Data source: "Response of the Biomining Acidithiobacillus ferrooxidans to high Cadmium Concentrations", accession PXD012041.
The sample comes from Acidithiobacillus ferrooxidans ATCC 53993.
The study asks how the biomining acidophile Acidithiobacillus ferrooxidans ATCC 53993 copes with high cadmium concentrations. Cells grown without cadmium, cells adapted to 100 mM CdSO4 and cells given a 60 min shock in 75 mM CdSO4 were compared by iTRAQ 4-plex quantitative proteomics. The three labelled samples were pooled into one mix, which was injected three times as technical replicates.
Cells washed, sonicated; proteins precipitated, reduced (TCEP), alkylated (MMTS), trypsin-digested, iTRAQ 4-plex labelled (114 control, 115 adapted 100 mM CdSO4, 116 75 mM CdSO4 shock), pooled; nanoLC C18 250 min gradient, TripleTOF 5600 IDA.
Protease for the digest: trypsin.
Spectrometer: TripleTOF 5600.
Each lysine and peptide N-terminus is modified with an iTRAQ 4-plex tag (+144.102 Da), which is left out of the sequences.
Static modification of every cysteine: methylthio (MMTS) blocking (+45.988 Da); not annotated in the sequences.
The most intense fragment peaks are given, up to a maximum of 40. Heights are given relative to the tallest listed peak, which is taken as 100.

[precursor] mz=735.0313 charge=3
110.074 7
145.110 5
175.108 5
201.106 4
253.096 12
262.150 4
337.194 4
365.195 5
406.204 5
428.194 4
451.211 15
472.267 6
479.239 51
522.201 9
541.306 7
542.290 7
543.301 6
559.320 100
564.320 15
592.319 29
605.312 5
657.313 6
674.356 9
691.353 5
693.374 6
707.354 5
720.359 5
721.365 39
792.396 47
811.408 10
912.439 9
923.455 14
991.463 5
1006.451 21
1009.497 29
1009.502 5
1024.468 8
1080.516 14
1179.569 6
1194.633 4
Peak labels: 559.320 = y5+, 479.239 = b3+, 792.396 = b6+, 721.365 = b5+, 592.319 = b4+, 923.455 = b7+, 811.408 = y7+, 912.439 = y8+, 674.356 = y6+, 541.306 = y5-H2O+, 542.290 = y5-NH3+, 110.074 = Imm-H, 693.374 = a5+, 657.313 = y6-NH3+, 1009.502 = y9+, 145.110 = whole tag, 365.195 = b2+, 406.204 = y7++, 337.194 = a2+, 262.150 = y2+
Best candidate: GYNIEAMTVAPTHDPSISR [very strong]
Modified residues: only the fixed ones | Formula: C92[13C]3H151N26[15N]O31S | Mass error: -6.4 ppm | Matched intensity: 67% | Bond coverage: 12 of 18 | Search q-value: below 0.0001 | Neutral mass: 2202.072 Da | Order taken from the database: G1-Y2, T8-A10, P15-I17, S18-R19